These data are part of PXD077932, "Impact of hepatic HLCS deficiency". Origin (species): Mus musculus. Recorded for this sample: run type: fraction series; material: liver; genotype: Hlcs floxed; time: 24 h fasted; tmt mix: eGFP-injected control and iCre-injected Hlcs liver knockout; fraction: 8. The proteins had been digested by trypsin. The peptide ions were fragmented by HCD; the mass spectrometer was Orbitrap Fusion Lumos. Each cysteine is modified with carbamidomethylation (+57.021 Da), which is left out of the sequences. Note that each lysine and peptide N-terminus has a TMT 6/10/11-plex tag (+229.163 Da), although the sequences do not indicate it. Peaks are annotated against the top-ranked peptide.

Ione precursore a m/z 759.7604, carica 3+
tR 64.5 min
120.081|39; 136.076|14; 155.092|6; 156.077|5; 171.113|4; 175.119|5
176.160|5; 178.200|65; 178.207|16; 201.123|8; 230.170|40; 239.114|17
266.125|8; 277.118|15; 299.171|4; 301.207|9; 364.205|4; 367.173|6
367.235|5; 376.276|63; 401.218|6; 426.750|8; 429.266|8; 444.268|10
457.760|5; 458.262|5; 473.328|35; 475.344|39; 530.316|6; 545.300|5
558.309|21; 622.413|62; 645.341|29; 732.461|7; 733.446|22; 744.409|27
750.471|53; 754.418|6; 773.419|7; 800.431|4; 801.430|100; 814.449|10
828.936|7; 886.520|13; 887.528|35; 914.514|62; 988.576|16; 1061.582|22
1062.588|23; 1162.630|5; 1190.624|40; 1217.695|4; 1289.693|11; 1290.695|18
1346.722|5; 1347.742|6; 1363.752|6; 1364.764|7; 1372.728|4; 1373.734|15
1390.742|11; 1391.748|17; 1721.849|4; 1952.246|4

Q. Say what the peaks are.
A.
y1 +K	376.28
y2 +V	475.34
y3 +F	622.41
y4 +Q	750.47
y5 +H	887.53
y5(2+)	444.27
y6 +T	988.58
y9 +FEV	1363.75
b1 +A	301.21
b2 +Q	429.27
b3 +E	558.31
b4 +S	645.34
b5 +V	744.41
b6 +G	801.43
b7 +I	914.51
b8 +F	1061.58
b9 +E	1190.62
b10 +V	1289.69
b11 +T	1390.74
y4-H2O	732.46
y4-NH3	733.45
y9-NH3	1346.72
b11-H2O	1372.73
a3	530.32
a7	886.52
a9	1162.63
GI internal	171.11
VT internal	201.12
TH internal	239.11
HQ internal	266.13
FE internal	277.12
THQ internal	367.17
Imm-F	120.08
tag ion	230.17
b8 M+1	1062.59
y9 M+1	1364.76
b11 M+1	1391.75

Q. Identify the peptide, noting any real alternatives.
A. AQESVGIFEVTHQFVK
Reliability: 99%

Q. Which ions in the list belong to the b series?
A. b1, b2, b3, b4, b5, b6, b7, b8, b9, b10 and b11.

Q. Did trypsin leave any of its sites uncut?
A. None.